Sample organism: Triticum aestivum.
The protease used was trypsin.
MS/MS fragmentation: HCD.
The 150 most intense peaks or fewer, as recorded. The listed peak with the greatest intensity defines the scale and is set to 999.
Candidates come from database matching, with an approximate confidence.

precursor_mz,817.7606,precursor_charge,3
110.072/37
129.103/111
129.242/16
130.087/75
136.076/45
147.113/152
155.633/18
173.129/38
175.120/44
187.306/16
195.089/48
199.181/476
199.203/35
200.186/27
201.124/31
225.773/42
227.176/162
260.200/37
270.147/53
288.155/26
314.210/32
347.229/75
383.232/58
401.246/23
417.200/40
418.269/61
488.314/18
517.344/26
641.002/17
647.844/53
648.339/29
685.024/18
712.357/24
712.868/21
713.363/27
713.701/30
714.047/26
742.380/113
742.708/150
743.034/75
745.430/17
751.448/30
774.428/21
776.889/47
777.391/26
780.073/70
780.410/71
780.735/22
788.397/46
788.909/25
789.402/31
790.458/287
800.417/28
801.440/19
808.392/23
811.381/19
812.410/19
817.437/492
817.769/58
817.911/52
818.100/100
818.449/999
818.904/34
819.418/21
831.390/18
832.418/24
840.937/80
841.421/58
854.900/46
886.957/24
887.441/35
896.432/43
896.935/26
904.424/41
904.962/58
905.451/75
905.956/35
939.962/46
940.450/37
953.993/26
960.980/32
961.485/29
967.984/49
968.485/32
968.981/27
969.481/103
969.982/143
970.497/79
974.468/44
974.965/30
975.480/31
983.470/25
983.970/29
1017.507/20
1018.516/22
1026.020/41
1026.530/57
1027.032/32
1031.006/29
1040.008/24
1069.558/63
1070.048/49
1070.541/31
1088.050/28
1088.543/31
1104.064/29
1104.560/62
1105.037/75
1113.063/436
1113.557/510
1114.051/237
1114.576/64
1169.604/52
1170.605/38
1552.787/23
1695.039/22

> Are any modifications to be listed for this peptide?
No, nothing to report.

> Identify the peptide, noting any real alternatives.
IISSIEQKEESRGNEAYVASIK
Conf.: confident, 99%

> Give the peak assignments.
147.113 = y1+; 260.200 = y2+; 347.229 = y3+; 418.269 = y4+; 517.344 = y5+; 751.448 = y7+; 647.844 = y12++; 712.357 = y13++; 1552.787 = y14+; 776.889 = y14++; 840.937 = y15++; 904.962 = y16++; 969.481 = y17++; 1026.020 = y18++; 1069.558 = y19++; 713.363 = y19+++; 1113.063 = y20++; 742.380 = y20+++; 1169.604 = y21++; 780.073 = y21+++; 227.176 = b2+; 314.210 = b3+; 401.246 = b4+; 967.984 = b17++; 1017.507 = b18++; 129.103 = y1-H2O+; 130.087 = y1-NH3+; 201.124 = y4-NH3++; 832.418 = y15-NH3++; 896.432 = y16-NH3++; 960.980 = y17-NH3++; 1104.064 = y20-H2O++; 1104.560 = y20-NH3++; 383.232 = b4-H2O+; 1088.050 = b20-NH3++; 199.181 = a2+; 817.769 = parent+++; 270.147 = int ISS-H2O; 288.155 = int ISS; 417.200 = int SSIE; 136.076 = imm. Y; 200.186 = a2+ isotope; 713.701 = y19+++ isotope; 742.708 = y20+++ isotope; 777.391 = y14++ isotope; 780.410 = y21+++ isotope; 818.100 = parent+++ isotope; 896.935 = y16-NH3++ isotope; 961.485 = y17-NH3++ isotope; 968.485 = b17++ isotope; 968.981 = b17++ 2nd isotope; 969.982 = y17++ isotope; 1026.530 = y18++ isotope; 1027.032 = y18++ 2nd isotope; 1088.543 = b20-NH3++ isotope; 1113.557 = y20++ isotope; 1114.051 = y20++ 2nd isotope